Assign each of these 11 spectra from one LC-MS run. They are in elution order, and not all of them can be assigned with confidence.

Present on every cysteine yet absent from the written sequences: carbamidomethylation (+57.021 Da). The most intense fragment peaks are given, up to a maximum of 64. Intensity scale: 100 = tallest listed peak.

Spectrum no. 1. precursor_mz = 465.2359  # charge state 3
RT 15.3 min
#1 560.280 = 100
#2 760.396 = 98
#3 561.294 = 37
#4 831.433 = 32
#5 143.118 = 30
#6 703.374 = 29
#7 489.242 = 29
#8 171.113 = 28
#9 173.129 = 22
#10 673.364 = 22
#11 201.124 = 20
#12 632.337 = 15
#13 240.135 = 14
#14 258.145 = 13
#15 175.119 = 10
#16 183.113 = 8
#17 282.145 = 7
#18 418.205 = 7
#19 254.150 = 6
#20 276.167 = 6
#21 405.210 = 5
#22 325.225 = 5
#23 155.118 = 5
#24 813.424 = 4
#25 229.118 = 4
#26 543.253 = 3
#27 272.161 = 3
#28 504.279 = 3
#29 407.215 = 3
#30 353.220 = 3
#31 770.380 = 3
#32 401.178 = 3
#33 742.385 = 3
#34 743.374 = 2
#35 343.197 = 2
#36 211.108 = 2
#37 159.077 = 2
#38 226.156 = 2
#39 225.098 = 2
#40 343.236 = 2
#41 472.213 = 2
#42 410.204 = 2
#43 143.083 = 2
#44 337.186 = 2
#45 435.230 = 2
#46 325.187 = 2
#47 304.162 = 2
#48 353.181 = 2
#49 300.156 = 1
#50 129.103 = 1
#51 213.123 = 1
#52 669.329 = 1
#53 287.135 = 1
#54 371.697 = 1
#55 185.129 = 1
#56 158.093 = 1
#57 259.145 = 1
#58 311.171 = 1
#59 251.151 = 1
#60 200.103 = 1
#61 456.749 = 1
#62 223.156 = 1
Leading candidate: unidentified
Observed mass: 1392.686 Da

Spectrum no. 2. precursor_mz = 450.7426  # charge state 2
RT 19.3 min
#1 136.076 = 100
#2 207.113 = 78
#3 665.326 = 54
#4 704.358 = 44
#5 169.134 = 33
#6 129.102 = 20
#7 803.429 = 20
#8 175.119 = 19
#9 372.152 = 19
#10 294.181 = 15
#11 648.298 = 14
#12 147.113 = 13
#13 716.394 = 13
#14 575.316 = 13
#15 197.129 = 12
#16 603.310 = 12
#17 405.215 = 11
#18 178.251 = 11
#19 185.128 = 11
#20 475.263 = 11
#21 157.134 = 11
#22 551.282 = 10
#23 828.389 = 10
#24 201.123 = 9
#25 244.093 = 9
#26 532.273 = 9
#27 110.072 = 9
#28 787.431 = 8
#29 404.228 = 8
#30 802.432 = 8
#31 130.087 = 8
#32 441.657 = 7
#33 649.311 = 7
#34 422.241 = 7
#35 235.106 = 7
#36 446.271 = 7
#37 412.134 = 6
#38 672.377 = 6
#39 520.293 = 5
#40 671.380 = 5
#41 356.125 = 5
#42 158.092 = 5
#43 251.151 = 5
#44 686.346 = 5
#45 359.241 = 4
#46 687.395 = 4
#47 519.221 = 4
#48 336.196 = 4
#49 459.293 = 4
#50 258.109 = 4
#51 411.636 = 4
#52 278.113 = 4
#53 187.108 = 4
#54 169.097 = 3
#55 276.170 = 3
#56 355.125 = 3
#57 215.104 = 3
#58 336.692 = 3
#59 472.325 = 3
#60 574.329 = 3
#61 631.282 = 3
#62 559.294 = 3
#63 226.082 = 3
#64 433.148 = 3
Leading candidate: DLPPTTTR
P(correct): 65%
Could also be: PVEEITGR (15%); other (20%)
Observed mass: 899.471 Da
Ion assignments, assuming the first:
#1 136.076 = 100 <n/a>
#2 207.113 = 78 <n/a>
#3 665.326 = 54 <n/a>
#4 704.358 = 44 <n/a>
#5 169.134 = 33 <n/a>
#6 129.102 = 20 <n/a>
#7 803.429 = 20 <n/a>
#8 175.119 = 19 <y1+>
#9 372.152 = 19 <n/a>
#10 294.181 = 15 <n/a>
#11 648.298 = 14 <n/a>
#12 147.113 = 13 <n/a>
#13 716.394 = 13 <n/a>
#14 575.316 = 13 <y5+>
#15 197.129 = 12 <n/a>
#16 603.310 = 12 <n/a>
#17 405.215 = 11 <b4-H2O+>
#18 178.251 = 11 <n/a>
#19 185.128 = 11 <n/a>
#20 475.263 = 11 <n/a>
#21 157.134 = 11 <n/a>
#22 551.282 = 10 <n/a>
#23 828.389 = 10 <n/a>
#24 201.123 = 9 <a2+>
#25 244.093 = 9 <n/a>
#26 532.273 = 9 <n/a>
#27 110.072 = 9 <n/a>
#28 787.431 = 8 <n/a>
#29 404.228 = 8 <n/a>
#30 802.432 = 8 <n/a>
#31 130.087 = 8 <n/a>
#32 441.657 = 7 <n/a>
#33 649.311 = 7 <n/a>
#34 422.241 = 7 <n/a>
#35 235.106 = 7 <n/a>
#36 446.271 = 7 <n/a>
#37 412.134 = 6 <n/a>
#38 672.377 = 6 <y6+>
#39 520.293 = 5 <n/a>
#40 671.380 = 5 <n/a>
#41 356.125 = 5 <n/a>
#42 158.092 = 5 <y1-NH3+>
#43 251.151 = 5 <n/a>
#44 686.346 = 5 <n/a>
#45 359.241 = 4 <n/a>
#46 687.395 = 4 <n/a>
#47 519.221 = 4 <n/a>
#48 336.196 = 4 <n/a>
#49 459.293 = 4 <n/a>
#50 258.109 = 4 <n/a>
#51 411.636 = 4 <n/a>
#52 278.113 = 4 <n/a>
#53 187.108 = 4 <n/a>
#54 169.097 = 3 <n/a>
#55 276.170 = 3 <y2+>
#56 355.125 = 3 <n/a>
#57 215.104 = 3 <n/a>
#58 336.692 = 3 <y6++>
#59 472.325 = 3 <n/a>
#60 574.329 = 3 <n/a>
#61 631.282 = 3 <n/a>
#62 559.294 = 3 <n/a>
#63 226.082 = 3 <n/a>
#64 433.148 = 3 <n/a>

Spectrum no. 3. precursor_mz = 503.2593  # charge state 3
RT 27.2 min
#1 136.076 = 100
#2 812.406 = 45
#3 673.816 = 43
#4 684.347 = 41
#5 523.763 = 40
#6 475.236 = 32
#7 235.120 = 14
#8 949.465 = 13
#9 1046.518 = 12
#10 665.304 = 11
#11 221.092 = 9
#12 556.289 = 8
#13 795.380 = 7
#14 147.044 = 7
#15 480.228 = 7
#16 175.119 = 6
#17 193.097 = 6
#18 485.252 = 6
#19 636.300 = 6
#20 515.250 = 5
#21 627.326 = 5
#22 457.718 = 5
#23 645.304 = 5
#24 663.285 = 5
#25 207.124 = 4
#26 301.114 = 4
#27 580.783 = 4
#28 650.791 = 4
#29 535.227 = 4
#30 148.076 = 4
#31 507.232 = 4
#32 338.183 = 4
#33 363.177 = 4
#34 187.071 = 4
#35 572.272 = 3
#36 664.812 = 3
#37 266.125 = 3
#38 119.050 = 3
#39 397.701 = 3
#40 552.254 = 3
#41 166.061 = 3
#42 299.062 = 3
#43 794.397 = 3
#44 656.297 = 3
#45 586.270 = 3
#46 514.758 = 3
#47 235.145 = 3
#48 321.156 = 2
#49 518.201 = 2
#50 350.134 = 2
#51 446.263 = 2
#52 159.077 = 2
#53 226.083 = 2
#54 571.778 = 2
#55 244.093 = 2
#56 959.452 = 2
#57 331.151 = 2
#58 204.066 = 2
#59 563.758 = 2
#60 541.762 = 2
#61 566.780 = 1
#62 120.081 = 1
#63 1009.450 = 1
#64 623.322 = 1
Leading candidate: unidentified
Observed mass: 1506.756 Da
Part of the spectrum fits: YGENPHQGAAFYR (3+), giving y1+ 175.119, b2+ 221.092, y2+ 338.183, b3+ 350.134, y3+ 485.252, y4+ 556.289, y5+ 627.326, y6+ 684.347, y7+ 812.406, y8+ 949.465, y9+ 1046.518

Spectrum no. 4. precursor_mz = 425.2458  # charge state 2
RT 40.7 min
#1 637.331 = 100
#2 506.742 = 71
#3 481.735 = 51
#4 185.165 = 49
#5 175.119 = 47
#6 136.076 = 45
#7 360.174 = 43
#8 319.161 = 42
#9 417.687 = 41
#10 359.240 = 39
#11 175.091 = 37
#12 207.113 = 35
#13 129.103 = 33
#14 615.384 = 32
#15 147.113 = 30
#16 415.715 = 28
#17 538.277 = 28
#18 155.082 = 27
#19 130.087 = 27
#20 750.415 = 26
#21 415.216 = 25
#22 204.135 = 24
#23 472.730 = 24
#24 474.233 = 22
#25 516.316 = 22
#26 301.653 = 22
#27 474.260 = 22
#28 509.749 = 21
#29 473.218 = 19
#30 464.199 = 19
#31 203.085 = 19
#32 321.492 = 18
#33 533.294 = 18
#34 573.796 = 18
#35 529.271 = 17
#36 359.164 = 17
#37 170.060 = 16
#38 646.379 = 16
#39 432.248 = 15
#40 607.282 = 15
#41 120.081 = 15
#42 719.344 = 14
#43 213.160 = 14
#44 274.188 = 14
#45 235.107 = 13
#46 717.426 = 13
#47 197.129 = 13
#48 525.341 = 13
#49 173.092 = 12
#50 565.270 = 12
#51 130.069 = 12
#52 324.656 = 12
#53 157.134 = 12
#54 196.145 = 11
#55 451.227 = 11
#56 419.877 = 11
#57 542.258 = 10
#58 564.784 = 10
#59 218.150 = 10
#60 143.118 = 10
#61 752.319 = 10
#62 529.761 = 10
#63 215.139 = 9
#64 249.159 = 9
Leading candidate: VLYDIAR
P(correct): 75%
Could also be: other (25%)
Observed mass: 848.477 Da
Ion assignments:
#1 637.331 = 100 <y5+>
#2 506.742 = 71 <n/a>
#3 481.735 = 51 <n/a>
#4 185.165 = 49 <a2+>
#5 175.119 = 47 <y1+>
#6 136.076 = 45 <Imm-Y>
#7 360.174 = 43 <n/a>
#8 319.161 = 42 <n/a>
#9 417.687 = 41 <n/a>
#10 359.240 = 39 <y3+>
#11 175.091 = 37 <n/a>
#12 207.113 = 35 <n/a>
#13 129.103 = 33 <n/a>
#14 615.384 = 32 <n/a>
#15 147.113 = 30 <n/a>
#16 415.715 = 28 <n/a>
#17 538.277 = 28 <n/a>
#18 155.082 = 27 <n/a>
#19 130.087 = 27 <n/a>
#20 750.415 = 26 <y6+>
#21 415.216 = 25 <n/a>
#22 204.135 = 24 <n/a>
#23 472.730 = 24 <n/a>
#24 474.233 = 22 <n/a>
#25 516.316 = 22 <n/a>
#26 301.653 = 22 <n/a>
#27 474.260 = 22 <n/a>
#28 509.749 = 21 <n/a>
#29 473.218 = 19 <n/a>
#30 464.199 = 19 <n/a>
#31 203.085 = 19 <n/a>
#32 321.492 = 18 <n/a>
#33 533.294 = 18 <n/a>
#34 573.796 = 18 <n/a>
#35 529.271 = 17 <n/a>
#36 359.164 = 17 <n/a>
#37 170.060 = 16 <n/a>
#38 646.379 = 16 <n/a>
#39 432.248 = 15 <n/a>
#40 607.282 = 15 <n/a>
#41 120.081 = 15 <n/a>
#42 719.344 = 14 <n/a>
#43 213.160 = 14 <b2+>
#44 274.188 = 14 <n/a>
#45 235.107 = 13 <n/a>
#46 717.426 = 13 <n/a>
#47 197.129 = 13 <n/a>
#48 525.341 = 13 <n/a>
#49 173.092 = 12 <n/a>
#50 565.270 = 12 <n/a>
#51 130.069 = 12 <n/a>
#52 324.656 = 12 <n/a>
#53 157.134 = 12 <n/a>
#54 196.145 = 11 <n/a>
#55 451.227 = 11 <n/a>
#56 419.877 = 11 <n/a>
#57 542.258 = 10 <n/a>
#58 564.784 = 10 <n/a>
#59 218.150 = 10 <n/a>
#60 143.118 = 10 <n/a>
#61 752.319 = 10 <n/a>
#62 529.761 = 10 <n/a>
#63 215.139 = 9 <n/a>
#64 249.159 = 9 <n/a>
Likely also present: MALTLDGK (2+), giving y1+ 147.113, b2+ 203.085, y2+ 204.135, y3+ 319.161, y4+ 432.248, y5+ 533.294, y6+ 646.379

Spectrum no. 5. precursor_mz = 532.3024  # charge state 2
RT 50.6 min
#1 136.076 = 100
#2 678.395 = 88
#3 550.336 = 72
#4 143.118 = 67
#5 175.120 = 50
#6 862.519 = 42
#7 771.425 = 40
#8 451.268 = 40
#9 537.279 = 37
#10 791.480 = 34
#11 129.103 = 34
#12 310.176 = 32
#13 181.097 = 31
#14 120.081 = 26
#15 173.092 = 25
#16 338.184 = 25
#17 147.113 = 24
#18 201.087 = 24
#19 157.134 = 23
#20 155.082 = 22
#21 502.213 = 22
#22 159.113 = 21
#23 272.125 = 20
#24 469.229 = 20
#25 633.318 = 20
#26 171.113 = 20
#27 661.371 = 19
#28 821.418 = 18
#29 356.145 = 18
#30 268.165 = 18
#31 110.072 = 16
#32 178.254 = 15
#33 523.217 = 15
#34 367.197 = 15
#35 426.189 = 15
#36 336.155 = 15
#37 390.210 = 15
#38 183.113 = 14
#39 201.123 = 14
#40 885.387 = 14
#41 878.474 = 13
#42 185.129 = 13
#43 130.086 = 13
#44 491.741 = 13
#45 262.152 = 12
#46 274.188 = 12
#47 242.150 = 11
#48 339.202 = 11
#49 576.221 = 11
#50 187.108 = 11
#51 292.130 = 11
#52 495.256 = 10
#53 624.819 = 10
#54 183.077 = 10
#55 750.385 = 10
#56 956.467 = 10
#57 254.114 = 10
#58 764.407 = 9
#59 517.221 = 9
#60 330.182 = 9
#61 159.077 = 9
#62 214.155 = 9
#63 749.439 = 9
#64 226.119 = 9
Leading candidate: no confident match
Observed mass: 1062.590 Da
Part of the spectrum fits: EAALQVIYR (2+), giving y1+ 175.120, b2+ 201.087, b3+ 272.125, y2+ 338.184, y3+ 451.268, y4+ 550.336, y5+ 678.395, y6+ 791.480, y7+ 862.519

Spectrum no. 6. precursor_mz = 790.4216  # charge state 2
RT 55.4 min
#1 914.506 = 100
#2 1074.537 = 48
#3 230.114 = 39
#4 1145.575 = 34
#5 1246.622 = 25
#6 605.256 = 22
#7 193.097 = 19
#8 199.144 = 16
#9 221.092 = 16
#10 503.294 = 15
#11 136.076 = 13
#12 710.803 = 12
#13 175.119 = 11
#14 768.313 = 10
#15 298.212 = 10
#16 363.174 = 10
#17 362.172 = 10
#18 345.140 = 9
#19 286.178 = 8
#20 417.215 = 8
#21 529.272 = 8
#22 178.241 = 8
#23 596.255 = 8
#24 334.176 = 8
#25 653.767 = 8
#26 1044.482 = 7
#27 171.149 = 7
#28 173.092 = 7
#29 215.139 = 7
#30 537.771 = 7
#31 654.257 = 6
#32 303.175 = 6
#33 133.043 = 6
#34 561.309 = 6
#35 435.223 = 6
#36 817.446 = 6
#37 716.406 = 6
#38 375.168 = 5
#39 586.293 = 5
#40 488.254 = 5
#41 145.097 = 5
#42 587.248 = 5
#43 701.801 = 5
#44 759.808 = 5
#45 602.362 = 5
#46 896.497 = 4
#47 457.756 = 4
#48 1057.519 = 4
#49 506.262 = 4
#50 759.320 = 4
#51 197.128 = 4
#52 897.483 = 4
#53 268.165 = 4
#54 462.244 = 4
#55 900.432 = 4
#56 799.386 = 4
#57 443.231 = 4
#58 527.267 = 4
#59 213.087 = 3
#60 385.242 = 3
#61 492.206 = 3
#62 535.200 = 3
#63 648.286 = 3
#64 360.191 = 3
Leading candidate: not identified
Observed mass: 1578.829 Da
Part of the spectrum fits: GYLTACPTNVGTGLR (2+), giving y1+ 175.119, b2+ 221.092, b3+ 334.176, b4+ 435.223, y5+ 503.294, b5+ 506.262, y6+ 602.362, y7+ 716.406, y9+ 914.506, y10+ 1074.537, y11+ 1145.575, y12+ 1246.622

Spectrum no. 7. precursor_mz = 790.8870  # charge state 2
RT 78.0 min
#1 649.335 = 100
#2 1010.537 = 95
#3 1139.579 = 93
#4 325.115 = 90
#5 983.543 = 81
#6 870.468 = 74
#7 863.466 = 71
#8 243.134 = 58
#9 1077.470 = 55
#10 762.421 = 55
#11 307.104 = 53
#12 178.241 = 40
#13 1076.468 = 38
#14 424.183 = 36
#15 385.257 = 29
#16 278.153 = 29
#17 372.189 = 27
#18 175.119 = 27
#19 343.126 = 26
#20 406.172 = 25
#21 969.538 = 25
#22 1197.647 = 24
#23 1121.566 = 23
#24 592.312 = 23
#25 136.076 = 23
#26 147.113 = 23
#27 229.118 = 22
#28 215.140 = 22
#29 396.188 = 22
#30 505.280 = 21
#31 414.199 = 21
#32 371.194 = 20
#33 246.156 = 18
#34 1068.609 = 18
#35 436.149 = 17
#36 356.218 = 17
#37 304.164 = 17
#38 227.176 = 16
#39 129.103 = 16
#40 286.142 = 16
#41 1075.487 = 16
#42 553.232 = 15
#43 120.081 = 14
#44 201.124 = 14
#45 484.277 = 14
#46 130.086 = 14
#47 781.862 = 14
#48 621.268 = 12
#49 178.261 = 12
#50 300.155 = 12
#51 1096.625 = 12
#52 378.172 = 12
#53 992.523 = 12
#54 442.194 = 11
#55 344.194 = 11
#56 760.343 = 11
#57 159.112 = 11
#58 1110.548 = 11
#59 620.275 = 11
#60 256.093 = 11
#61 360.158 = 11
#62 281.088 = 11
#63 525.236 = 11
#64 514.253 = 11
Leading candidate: no peptide assigned
Observed mass: 1579.759 Da

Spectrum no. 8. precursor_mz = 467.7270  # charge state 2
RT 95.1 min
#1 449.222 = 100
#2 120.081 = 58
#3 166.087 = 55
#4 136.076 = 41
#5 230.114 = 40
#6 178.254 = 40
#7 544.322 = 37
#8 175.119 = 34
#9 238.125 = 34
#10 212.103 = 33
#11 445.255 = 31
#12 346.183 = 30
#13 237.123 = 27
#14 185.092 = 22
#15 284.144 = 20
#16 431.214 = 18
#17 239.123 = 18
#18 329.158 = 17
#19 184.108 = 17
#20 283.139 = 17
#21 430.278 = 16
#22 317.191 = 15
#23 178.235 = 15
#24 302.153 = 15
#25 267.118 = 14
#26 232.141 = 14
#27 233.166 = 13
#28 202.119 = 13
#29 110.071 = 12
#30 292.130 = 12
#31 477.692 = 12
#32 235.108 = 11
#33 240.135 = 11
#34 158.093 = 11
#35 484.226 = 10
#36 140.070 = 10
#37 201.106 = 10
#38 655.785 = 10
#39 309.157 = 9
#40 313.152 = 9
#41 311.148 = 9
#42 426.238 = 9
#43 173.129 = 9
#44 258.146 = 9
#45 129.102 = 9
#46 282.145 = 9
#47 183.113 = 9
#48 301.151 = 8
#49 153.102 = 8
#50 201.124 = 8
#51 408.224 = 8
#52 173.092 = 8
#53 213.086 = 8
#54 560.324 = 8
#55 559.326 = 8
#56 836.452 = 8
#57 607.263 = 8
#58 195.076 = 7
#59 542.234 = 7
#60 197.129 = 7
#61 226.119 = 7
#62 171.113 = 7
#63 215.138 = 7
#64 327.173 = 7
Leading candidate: unidentified
Observed mass: 933.439 Da

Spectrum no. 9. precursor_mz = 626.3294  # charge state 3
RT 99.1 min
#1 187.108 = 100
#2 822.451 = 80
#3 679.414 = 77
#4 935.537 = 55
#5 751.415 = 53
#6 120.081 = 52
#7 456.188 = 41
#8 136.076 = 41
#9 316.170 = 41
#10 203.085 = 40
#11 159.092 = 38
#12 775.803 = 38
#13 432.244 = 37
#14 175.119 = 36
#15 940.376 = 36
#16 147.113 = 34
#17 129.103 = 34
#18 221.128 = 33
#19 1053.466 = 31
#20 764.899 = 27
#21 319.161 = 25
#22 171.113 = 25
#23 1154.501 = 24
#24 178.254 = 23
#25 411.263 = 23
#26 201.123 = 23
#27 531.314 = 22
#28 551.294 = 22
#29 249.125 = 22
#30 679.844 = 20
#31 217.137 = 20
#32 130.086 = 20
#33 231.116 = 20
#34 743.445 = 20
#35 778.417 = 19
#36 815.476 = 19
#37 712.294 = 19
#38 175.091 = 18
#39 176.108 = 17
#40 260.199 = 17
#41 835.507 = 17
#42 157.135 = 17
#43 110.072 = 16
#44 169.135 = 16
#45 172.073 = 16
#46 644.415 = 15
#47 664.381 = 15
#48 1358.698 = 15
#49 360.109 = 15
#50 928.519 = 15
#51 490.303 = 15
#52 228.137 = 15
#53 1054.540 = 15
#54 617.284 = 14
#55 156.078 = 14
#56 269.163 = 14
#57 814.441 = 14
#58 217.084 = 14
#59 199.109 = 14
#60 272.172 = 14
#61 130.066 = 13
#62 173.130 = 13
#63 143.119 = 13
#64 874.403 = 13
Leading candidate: no confident match
Observed mass: 1875.966 Da

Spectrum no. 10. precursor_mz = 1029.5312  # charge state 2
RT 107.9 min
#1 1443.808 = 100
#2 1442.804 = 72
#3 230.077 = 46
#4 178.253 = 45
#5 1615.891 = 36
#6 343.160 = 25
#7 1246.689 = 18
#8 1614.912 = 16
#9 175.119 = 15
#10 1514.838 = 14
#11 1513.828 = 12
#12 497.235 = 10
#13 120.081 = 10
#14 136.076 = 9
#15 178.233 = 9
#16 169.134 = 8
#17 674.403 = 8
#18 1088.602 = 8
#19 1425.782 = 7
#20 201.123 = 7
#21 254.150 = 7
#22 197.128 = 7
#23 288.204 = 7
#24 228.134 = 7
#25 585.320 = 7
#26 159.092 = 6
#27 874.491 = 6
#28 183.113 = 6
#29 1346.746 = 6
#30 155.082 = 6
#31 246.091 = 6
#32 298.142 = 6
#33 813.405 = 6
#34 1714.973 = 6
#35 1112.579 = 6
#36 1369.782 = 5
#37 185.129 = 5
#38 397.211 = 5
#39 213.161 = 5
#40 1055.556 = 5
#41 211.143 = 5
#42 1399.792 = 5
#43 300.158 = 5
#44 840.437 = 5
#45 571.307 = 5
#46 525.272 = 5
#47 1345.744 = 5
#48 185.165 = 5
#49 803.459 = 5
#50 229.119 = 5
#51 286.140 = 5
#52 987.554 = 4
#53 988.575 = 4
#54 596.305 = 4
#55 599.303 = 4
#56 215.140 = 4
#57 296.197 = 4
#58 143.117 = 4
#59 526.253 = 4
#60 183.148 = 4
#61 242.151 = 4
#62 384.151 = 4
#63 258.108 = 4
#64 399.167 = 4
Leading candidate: unknown
Observed mass: 2057.048 Da
Part of the spectrum fits: DNLVTAPVGTTLAEAMAILR (2+), giving y1+ 175.119, b2+ 230.077, y2+ 288.204, b3+ 343.160, y6+ 674.403, y12+ 1246.689, y13+ 1345.744, y14+ 1442.804

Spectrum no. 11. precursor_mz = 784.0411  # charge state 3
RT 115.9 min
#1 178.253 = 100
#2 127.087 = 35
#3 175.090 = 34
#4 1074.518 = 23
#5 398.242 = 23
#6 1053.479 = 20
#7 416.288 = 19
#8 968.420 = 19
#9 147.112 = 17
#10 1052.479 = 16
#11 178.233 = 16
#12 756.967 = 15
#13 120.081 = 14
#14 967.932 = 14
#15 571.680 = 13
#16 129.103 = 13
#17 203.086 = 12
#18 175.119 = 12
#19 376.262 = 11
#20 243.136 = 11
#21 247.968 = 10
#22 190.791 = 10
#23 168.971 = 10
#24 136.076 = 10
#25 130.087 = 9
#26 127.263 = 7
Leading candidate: no confident match
Observed mass: 2349.101 Da

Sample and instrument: Taxon: Moorella thermoacetica ATCC 39073. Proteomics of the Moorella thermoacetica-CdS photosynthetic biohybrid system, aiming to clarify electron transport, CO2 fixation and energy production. Recorded for this sample: strain: ATCC 39073. Peptides were produced with trypsin as the protease. Spectra were recorded on Orbitrap Fusion Lumos using HCD fragmentation.